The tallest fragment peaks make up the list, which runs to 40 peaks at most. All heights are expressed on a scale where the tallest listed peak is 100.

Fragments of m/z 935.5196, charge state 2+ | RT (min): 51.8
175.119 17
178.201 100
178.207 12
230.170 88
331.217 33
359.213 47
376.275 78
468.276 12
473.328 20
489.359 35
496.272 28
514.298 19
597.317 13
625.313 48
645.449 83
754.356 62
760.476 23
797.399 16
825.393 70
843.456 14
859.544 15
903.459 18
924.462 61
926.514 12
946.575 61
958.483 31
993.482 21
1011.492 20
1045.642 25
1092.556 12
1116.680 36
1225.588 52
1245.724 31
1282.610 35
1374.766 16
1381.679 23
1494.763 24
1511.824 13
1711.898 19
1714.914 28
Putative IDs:
- (tmt)-EHEEAVSVDGVLK(tmt) [99%]
Mods: a TMT 6/10/11-plex tag on the N-terminus and a TMT 6/10/11-plex tag on K13
Monoisotopic mass: 1869.0249 Da
Mass error: -0.2 ppm
Intensity explained: 80%
Backbone bonds with an ion: 12 of 12
Taxon: Mus musculus
Matched peaks: 230.170 [tag ion], 331.217 [a1], 359.213 [b1], 376.275 [y1], 468.276 [a2], 489.359 [y2], 496.272 [b2], 597.317 [a3], 625.313 [b3], 645.449 [y4], 754.356 [b4], 760.476 [y5], 797.399 [a5], 825.393 [b5], 859.544 [y6], 924.462 [b6], 926.514 [prec-18^2], 946.575 [y7], 993.482 [b7-18], 1011.492 [b7], 1045.642 [y8], 1092.556 [b8-18], 1116.680 [y9], 1225.588 [b9], 1245.724 [y10], 1282.610 [b10], 1374.766 [y11], 1381.679 [b11], 1494.763 [b12], 1511.824 [y12]

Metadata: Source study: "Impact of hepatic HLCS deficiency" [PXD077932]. Species: Mus musculus. Digestion protease: trypsin. MS/MS on Orbitrap Fusion Lumos, fragmentation by HCD.